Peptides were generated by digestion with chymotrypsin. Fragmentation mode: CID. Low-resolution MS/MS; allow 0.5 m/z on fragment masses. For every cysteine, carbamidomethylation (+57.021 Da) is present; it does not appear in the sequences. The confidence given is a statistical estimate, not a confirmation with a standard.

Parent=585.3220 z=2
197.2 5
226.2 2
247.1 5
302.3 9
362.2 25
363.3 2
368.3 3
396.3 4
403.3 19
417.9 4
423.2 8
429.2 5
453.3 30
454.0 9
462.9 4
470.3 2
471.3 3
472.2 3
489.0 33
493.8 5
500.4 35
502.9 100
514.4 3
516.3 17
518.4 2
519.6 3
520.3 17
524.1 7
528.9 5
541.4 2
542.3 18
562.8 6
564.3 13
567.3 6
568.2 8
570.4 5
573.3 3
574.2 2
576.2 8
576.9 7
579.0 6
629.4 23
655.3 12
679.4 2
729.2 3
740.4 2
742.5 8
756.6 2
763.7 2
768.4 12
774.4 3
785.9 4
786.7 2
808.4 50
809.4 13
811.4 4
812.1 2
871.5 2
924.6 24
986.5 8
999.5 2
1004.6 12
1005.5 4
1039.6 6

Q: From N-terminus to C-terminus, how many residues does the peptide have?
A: 10 amino acid residues.

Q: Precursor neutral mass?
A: A neutral mass of 1168.629 Da follows from (m/z − 1.00728) × 2.

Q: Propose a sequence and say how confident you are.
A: LGPKWPEPVF
Match confidence: 99%

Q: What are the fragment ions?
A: 247.1 = y2-H2O, 362.2 = y3, 363.3 = y3 isotope, 368.3 = a4, 396.3 = b4, 453.3 = b8++, 500.4 = y8++, 502.9 = b9++, 528.9 = y9++, 564.3 = b5-H2O, 570.4 = y5-H2O, 576.2 = prec-H2O++, 679.4 = b6, 774.4 = y6, 808.4 = b7, 809.4 = b7 isotope, 986.5 = b9-H2O, 999.5 = y8, 1004.6 = b9, 1005.5 = b9 isotope, 1039.6 = y9-NH3

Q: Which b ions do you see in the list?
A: b4, b6, b7, b8 and b9.